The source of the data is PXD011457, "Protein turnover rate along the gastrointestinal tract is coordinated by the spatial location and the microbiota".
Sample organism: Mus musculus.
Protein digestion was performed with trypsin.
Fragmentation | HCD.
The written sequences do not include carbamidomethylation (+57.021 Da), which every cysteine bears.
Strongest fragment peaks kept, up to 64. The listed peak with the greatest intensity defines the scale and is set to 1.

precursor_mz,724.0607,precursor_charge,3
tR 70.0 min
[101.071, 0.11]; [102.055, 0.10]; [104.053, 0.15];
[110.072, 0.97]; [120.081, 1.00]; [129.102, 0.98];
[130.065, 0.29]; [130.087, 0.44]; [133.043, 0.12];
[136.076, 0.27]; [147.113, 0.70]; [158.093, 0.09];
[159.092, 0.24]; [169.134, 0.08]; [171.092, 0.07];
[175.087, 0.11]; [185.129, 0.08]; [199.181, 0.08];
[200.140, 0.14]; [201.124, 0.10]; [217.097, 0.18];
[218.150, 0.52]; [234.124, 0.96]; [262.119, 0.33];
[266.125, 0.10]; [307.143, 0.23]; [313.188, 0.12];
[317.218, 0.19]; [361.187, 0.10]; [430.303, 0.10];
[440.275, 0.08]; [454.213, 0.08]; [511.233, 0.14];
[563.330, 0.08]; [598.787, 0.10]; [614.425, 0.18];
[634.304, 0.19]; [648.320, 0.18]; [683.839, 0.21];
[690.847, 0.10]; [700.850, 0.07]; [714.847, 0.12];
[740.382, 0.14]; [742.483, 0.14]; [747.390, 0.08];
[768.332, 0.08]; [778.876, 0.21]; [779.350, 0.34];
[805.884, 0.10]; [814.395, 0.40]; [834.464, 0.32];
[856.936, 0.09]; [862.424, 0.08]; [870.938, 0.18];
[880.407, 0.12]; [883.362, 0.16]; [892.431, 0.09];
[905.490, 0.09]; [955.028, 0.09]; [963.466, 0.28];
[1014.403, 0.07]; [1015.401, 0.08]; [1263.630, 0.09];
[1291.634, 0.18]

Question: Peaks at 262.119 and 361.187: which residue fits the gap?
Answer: Gap of 99.068 observed, consistent with residue mass 99.068 for valine (V).

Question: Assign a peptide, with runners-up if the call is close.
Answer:
1. NFVDTVRDTTAAHQALLVAK: firm

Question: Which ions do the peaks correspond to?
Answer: Q immonium 101.071 | H immonium 110.072 | F immonium 120.081 | y(1)-H2O 129.102 | y(1)-NH3 130.087 | y(1) 147.113 | AL internal 185.129 | y(2)-H2O 200.140 | y(2)-NH3 201.124 | y(2) 218.150 | a(2) 234.124 | b(2) 262.119 | HQ internal 266.125 | QAL internal 313.188 | y(3) 317.218 | b(3) 361.187 | y(4) 430.303 | y(8)++ 440.275 | y(6) 614.425 | b(13)++ 714.847 | y(7) 742.483 | b(14)++ 778.876 | b(15)-NH3++ 805.884 | b(15)++ 814.395 | b(16)-NH3++ 862.424 | b(16)++ 870.938 | y(17)++ 905.490 | y(18)++ 955.028 | a(12) 1263.630 | b(12) 1291.634